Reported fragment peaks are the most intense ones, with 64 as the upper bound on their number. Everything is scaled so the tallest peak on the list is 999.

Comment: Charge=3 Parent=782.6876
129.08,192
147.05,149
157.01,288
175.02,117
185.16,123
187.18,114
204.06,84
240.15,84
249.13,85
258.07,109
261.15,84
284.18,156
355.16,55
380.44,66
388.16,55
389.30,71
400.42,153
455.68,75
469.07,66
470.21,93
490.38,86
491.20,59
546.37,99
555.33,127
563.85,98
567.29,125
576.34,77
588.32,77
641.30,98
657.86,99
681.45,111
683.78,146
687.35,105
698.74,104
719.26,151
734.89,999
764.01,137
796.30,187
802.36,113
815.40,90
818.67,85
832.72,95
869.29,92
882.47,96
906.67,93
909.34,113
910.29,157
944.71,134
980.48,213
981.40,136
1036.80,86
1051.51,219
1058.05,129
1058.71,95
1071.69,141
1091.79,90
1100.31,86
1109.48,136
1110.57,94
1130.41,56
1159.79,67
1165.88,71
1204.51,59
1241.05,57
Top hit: SDEHPDLDAEQEALDNPSVHK
Certainty: 0.99
Chemical formula: C97H148N28O40; Intensity explained: 31%; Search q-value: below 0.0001; Protein: tRNA-queuosine alpha-mannosyltransferase (Gtdc1, Q8BW56); Species: Mus musculus; Observed mass: 2345.041 Da; Stretches of unproven order: D2-H4, P5-D8, A9-E12, A13-L14, S18-V19
Peak labels:
m/z 129.08: y1-18
m/z 147.05: y1
m/z 175.02: a2
m/z 284.18: y2
m/z 469.07: b4
m/z 470.21: y4
m/z 546.37: b10-18^2+ or y10-18^2+
m/z 555.33: b10^2+ or y10^2+
m/z 567.29: y5
m/z 681.45: y6
m/z 683.78: b12^2+ or y12^2+
m/z 719.26: b13^2+ or y13^2+
m/z 796.30: y7
m/z 909.34: b8
m/z 980.48: y9
m/z 981.40: y9 isotope
m/z 1100.31: b20^2+
m/z 1109.48: y10 or b10
m/z 1130.41: y20^2+

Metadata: Sample species: Mus musculus. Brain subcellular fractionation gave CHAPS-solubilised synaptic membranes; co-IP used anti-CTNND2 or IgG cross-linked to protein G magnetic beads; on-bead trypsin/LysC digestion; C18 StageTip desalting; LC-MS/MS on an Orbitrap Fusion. Sample details: strain: Swiss; material: brain synaptic membrane fraction; time: postnatal day 15. Proteolysis was carried out with trypsin. Acquired on Orbitrap Fusion with HCD. Fragment m/z values are accurate only to about 0.5.